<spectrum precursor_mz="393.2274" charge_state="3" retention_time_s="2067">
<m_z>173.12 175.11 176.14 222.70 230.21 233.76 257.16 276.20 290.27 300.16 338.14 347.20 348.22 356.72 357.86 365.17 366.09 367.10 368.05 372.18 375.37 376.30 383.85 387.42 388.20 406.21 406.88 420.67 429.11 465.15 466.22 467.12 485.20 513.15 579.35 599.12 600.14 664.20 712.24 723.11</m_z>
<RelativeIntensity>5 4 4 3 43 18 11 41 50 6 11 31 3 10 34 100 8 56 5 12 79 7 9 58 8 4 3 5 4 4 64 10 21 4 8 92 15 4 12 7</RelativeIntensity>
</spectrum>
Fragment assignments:
175.11	y1 +R
338.14	y2 +Y
485.20	y3 +F
599.12	y4 +N
300.16	y4++
712.24	y5 +L
356.72	y5++
406.21	y6++ +V
367.10	b1 +[TMT6plex]-H
466.22	b2 +V
233.76	b2++
579.35	b3 +L
290.27	b3++
347.20	b4++ +N
420.67	b5++ +F
387.42	precursor-H2O+++
368.05	b1 iso1
467.12	b2 iso1
600.14	y4 iso1
Putative IDs:
  [TMT6plex]-HVLNFYR 99%
Theoretical neutral mass: 1176.6607 Da
Mass error: -0.3 ppm
Share of listed intensity explained: 55%
Backbone bonds with an ion: 6 of 6
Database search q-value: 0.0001
From protein: A-type voltage-gated potassium channel KCND1 (Kcnd1, Q03719)
Taxon: Mus musculus

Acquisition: Taxonomy: Mus musculus. The sample was digested using trypsin. Fragmentation = CID. Fragments were measured at unit resolution, so match them within 0.5 m/z.